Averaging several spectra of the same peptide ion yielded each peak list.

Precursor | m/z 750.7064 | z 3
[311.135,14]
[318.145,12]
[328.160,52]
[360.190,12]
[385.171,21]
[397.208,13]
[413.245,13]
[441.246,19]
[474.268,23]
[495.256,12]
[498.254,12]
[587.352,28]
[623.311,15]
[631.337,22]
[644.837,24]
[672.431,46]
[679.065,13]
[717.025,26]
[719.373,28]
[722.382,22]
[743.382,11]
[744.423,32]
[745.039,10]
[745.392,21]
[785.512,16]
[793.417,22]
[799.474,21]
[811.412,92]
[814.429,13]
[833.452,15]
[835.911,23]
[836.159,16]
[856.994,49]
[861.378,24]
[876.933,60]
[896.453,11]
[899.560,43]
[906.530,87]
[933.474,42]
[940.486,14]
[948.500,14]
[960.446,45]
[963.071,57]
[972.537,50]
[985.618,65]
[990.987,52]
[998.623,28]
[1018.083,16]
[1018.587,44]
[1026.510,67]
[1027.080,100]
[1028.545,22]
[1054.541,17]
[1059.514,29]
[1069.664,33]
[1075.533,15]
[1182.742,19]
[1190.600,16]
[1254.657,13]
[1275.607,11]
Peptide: TPADIMPLYLWLMGDDSRR
Match probability: 90%
Calculated monoisotopic mass: 2249.0973 Da; Organism: Escherichia coli
Peak labels:
* 385.171 = b4
* 397.208 = int. PADI
* 498.254 = b5
* 717.025 = y18+++
* 811.412 = y13++
* 876.933 = y14++
* 933.474 = y15++
* 990.987 = y16++
* 1026.510 = y17++

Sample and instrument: The sample was sourced from Escherichia coli. Fragmentation type: HCD.